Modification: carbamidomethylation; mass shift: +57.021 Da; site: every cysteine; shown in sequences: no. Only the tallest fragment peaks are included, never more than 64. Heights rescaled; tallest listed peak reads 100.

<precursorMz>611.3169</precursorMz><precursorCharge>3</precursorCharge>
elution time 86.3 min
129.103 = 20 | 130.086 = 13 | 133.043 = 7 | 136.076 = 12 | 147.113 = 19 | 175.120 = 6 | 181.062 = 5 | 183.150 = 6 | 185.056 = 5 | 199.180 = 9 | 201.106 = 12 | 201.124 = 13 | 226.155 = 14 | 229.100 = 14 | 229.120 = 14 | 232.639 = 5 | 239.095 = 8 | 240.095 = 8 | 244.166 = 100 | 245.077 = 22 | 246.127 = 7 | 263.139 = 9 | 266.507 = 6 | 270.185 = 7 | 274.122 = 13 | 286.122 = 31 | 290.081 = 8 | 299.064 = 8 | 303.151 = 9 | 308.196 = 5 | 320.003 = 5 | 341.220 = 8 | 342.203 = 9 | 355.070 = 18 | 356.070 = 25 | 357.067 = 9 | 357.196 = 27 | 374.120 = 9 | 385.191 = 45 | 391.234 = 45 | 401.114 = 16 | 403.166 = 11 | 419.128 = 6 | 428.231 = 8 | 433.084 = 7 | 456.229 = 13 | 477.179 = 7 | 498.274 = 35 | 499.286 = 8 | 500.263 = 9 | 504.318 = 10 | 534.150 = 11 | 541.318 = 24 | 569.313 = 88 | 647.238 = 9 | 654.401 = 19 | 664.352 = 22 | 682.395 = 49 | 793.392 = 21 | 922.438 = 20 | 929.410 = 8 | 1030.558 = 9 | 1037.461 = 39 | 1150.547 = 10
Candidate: PMGVLALLDEECLFPK
Match probability: 99%
Other possibilities: n/a
Chemical formula: C83H134N18O24S2 | Monoisotopic mass: 1830.9260 Da | Explained intensity: 75% | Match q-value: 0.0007 | Order not shown by the fragments: P1-M2
Annotation: 129.103 is y1-H2O, 130.086 is y1-NH3, 133.043 is imm C(cam), 147.113 is y1, 201.106 is a2, 201.124 is LD-CO internal, 226.155 is y2-H2O, 229.100 is b2, 229.120 is LD internal, 244.166 is y2, 245.077 is DE internal, 246.127 is CL-CO internal, 274.122 is CL internal, 286.122 is b3, 290.081 is EC internal, 341.220 is GVLA internal, 342.203 is LLD internal, 357.196 is a4, 374.120 is DEE internal, 385.191 is b4, 391.234 is y3, 403.166 is ECL internal, 498.274 is b5, 504.318 is y4, 534.150 is DEEC internal, 541.318 is a6, 569.313 is b6, 654.401 is a7, 664.352 is y5, 682.395 is b7, 793.392 is y6, 922.438 is y7, 1037.461 is y8, 1150.547 is y9

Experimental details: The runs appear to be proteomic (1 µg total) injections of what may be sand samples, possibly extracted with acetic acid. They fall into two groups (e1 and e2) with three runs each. Enzymatic digestion was performed using trypsin. Fragmentation = HCD.